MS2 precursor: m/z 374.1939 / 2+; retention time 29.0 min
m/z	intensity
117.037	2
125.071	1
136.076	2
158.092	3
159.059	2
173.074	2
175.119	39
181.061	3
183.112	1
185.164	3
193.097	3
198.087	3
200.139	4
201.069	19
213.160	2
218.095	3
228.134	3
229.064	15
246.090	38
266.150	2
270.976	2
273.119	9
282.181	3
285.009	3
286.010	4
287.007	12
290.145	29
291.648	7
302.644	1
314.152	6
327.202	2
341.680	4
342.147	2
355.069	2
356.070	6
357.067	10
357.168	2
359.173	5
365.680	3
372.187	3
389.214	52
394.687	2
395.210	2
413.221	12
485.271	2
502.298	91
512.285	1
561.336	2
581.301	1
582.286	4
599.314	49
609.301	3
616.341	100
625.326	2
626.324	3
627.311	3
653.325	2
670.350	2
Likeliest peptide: MNLVDR
P(correct): 99%
Modifications: none; Elemental formula: C30H54N10O10S; Matched intensity: 77%; Bond coverage: 5 of 5; Species: Homo sapiens; Order taken from the database: none
Peak assignments:
y1-NH3: 158.092
y1: 175.119
int. LV-CO: 185.164
int. NL-CO: 200.139
int. LV: 213.160
a2: 218.095
int. NL: 228.134
b2-NH3: 229.064
b2: 246.090
y2-NH3: 273.119
y2: 290.145
int. NLV: 327.202
b3-NH3: 342.147
b3: 359.173
precursor-NH3++: 365.680
y3-NH3: 372.187
y3: 389.214
y4-NH3: 485.271
y4: 502.298
y5-NH3: 599.314
y5: 616.341

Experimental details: Sampled organism(s): Homo sapiens. Proteins were digested with trypsin. MS/MS fragmentation: HCD.